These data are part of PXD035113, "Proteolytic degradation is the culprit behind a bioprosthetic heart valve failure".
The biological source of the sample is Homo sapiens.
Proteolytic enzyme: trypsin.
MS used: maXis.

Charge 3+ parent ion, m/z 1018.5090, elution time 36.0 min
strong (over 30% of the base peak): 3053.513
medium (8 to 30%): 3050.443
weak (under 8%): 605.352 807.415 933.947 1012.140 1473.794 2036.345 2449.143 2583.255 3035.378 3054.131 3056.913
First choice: no reliable match